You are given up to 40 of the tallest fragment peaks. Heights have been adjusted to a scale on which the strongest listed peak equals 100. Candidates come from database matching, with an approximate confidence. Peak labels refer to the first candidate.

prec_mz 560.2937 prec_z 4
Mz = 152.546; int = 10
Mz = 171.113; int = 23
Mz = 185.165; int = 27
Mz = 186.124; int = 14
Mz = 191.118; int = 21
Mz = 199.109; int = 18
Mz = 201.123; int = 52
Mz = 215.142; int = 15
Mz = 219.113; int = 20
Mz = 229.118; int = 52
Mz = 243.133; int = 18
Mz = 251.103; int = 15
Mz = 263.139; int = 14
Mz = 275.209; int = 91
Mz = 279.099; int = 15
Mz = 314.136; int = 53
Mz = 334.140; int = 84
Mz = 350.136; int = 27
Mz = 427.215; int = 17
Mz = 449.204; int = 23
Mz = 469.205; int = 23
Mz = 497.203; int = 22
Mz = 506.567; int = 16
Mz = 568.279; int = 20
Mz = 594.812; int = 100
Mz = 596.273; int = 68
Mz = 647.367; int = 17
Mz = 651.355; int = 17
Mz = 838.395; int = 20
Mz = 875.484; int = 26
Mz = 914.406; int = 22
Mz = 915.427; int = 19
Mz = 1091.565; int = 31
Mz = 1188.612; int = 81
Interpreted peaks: {"275.21": "y2 +KK", "647.37": "y5 +KED", "875.48": "y7 +LD", "1091.57": "y9 +TD", "1188.61": "y10 +P", "594.81": "y10++", "651.36": "y11++ +L", "219.11": "b2 +FA", "334.14": "b3 +D", "497.20": "b4 +Y", "596.27": "b5 +V", "838.40": "b7 +IE", "191.12": "a2", "469.21": "a4", "568.28": "a5", "171.11": "int PT-CO", "199.11": "int PT", "201.12": "int EV-CO", "229.12": "int EV", "243.13": "int IE", "251.10": "int DY-CO", "263.14": "int YV", "279.10": "int DY", "314.14": "int PTD", "350.14": "int ADY", "449.20": "int ADYV"}
Candidates:
1. FADYVIEVLPTDLDKEDKK (prob. 99%)
Formula: C102H160N22O34 | Precursor mass error: -0.5 ppm | Intensity explained: 87% | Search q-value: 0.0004 | Protein match: Phosphoribulokinase (PRK1, B8BZ40) | Position in protein: 230-248 | Measured neutral mass: 2237.146 Da

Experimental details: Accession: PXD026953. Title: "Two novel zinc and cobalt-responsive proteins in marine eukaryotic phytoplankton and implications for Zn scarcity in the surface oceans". Conditions of this sample: organism: Thalassiosira pseudonana; strain: CCMP1335; material: whole cells; treatment: cobalt added (no zinc); time: log phase; medium: EDTA-buffered trace metal seawater medium. The proteins were cleaved with trypsin. Mass spectrometer used: Q Exactive.